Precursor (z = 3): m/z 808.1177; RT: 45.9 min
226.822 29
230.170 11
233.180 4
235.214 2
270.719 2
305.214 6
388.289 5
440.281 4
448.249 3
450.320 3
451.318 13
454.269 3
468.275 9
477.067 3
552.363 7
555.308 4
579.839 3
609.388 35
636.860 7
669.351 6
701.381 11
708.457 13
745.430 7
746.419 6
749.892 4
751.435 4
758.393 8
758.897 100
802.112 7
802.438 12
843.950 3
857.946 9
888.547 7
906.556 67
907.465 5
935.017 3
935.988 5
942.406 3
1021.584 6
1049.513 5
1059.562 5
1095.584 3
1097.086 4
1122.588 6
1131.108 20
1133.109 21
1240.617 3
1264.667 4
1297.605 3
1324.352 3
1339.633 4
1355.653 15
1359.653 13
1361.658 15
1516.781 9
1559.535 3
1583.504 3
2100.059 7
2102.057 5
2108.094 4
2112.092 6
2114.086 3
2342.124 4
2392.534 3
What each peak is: 305.21 (cleaved tag) | 440.28 (a1) | 451.32 (y1) | 468.28 (b1) | 552.36 (y2) | 555.31 (b2) | 579.84 (b5^2) | 609.39 (y3) | 636.86 (b6^2) | 669.35 (b3) | 701.38 (b7^2) | 708.46 (y4) | 749.89 (b8-H2O^2) | 758.90 (b8^2) | 802.11 (parent-H2O^3) | 802.44 (parent-NH3^3) | 857.95 (b10^2) | 888.55 (y6-H2O) | 906.56 (y6) | 935.99 (b12^2) | 1021.58 (y7) | 1264.67 (y9) | 1516.78 (b8)
Proposed peptide: [TMTpro]-YSNGK[TMTpro]NEDPTVGTK[TMTpro]
Match confidence: high
Next best: -
Modified residues: a TMTpro tag on the N-terminus, a TMTpro tag on K5 and a TMTpro tag on K14
Formula: C87[13C]21H175N21[15N]6O34
Mass error: -0.4 ppm
Explained intensity: 57%
Bond coverage: 11 of 13
From protein: Major outer membrane protein (Bd0427, Q6MQN4)
Position in protein: 136-149
Taxon: Bdellovibrio bacteriovorus

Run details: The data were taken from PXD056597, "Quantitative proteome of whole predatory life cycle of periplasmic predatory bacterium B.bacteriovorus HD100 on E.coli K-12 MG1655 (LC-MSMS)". The sample analysed here came from Bdellovibrio bacteriovorus HD100. Sample details: strain: HD100 and K-12 MG1655; material: cell pellet; genotype: wild type; medium: Ca/HEPES buffer. Proteins were subjected to digestion with trypsin. MS used: Orbitrap Fusion Lumos.